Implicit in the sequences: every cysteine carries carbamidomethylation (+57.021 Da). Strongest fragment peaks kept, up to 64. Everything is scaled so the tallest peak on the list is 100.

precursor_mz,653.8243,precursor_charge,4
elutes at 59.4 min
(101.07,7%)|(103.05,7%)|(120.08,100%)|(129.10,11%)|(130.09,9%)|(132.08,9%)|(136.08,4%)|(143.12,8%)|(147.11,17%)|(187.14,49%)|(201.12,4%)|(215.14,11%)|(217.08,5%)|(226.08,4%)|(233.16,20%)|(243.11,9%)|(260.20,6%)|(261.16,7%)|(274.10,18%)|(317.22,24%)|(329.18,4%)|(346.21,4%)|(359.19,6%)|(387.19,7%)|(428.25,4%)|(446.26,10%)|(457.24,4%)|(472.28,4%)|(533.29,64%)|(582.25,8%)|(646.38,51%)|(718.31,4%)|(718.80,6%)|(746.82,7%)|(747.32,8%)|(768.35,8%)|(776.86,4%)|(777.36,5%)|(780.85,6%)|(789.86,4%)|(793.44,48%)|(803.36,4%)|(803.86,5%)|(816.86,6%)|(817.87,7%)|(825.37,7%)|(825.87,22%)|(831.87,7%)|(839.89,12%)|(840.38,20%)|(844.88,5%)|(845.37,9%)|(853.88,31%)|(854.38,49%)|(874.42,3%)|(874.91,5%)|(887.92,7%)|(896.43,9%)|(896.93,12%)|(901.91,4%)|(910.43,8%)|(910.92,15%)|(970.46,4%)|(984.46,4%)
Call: TLNQPDSQLQLTTGNGLFLSEGLK plus a calcium ion in place of two protons (+37.947 Da), site not determined
Confidence: tentative
Could also be: -
Observed mass: 2611.268 Da
Labelled peaks:
(101.07,7%) imm. Q|(103.05,7%) unassigned|(120.08,100%) imm. F|(129.10,11%) y1-H2O|(130.09,9%) y1-NH3|(132.08,9%) unassigned|(136.08,4%) unassigned|(143.12,8%) unassigned|(147.11,17%) y1|(187.14,49%) a2|(201.12,4%) LS internal|(215.14,11%) b2|(217.08,5%) SE internal|(226.08,4%) unassigned|(233.16,20%) LF-CO internal|(243.11,9%) NQ internal|(260.20,6%) y2|(261.16,7%) LF internal|(274.10,18%) SEG internal|(317.22,24%) y3|(329.18,4%) b3|(346.21,4%) unassigned|(359.19,6%) unassigned|(387.19,7%) LSEG internal|(428.25,4%) y4-H2O|(446.26,10%) y4|(457.24,4%) b4|(472.28,4%) unassigned|(533.29,64%) y5|(582.25,8%) unassigned|(646.38,51%) y6|(718.31,4%) unassigned|(718.80,6%) unassigned|(746.82,7%) unassigned|(747.32,8%) unassigned|(768.35,8%) unassigned|(776.86,4%) unassigned|(777.36,5%) unassigned|(780.85,6%) unassigned|(789.86,4%) unassigned|(793.44,48%) y7|(803.36,4%) unassigned|(803.86,5%) unassigned|(816.86,6%) unassigned|(817.87,7%) unassigned|(825.37,7%) unassigned|(825.87,22%) unassigned|(831.87,7%) unassigned|(839.89,12%) unassigned|(840.38,20%) unassigned|(844.88,5%) unassigned|(845.37,9%) unassigned|(853.88,31%) unassigned|(854.38,49%) unassigned|(874.42,3%) unassigned|(874.91,5%) unassigned|(887.92,7%) unassigned|(896.43,9%) unassigned|(896.93,12%) unassigned|(901.91,4%) unassigned|(910.43,8%) unassigned|(910.92,15%) unassigned|(970.46,4%) unassigned|(984.46,4%) unassigned

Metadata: Species in the dataset: Mycobacterium tuberculosis and Homo sapiens. Sample conditions: material: blood plasma; extract: FASP tryptic digest. Digest: trypsin. The measurements used Q Exactive as the mass spectrometer and HCD for fragmentation.